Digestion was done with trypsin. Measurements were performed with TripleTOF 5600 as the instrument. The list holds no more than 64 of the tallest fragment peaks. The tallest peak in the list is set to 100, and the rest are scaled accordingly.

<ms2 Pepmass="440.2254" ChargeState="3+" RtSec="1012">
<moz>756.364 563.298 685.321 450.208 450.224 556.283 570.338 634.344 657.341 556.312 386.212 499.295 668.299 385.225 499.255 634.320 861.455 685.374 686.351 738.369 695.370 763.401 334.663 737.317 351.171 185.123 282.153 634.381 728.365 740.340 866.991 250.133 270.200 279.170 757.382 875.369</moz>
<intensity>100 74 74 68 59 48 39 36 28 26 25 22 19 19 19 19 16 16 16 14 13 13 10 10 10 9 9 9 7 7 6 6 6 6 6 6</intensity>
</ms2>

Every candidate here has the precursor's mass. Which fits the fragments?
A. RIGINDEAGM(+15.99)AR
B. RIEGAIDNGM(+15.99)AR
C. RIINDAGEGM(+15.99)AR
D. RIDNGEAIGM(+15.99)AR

Final answer: D, RIDNGEAIGM(+15.99)AR. Matching b and y ions: 2 for A, 2 for B, 2 for C and 12 for D.

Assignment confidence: 99%
Peak annotations: 250.133: b4(2+), 270.200: b2, 282.153: y5(2+), 334.663: b6-NH3(2+), 385.225: b3, 386.212: y4-CH4SO, 450.208: y4, 499.255: b4, 499.295: y5-CH4SO, 556.283: b5, 563.298: y5, 570.338: y6-CH4SO, 634.344: y6, 657.341: a6, 668.299: b6-NH3, 685.321: b6, 728.365: a7, 738.369: b7-H2O, 756.364: b7, 763.401: y7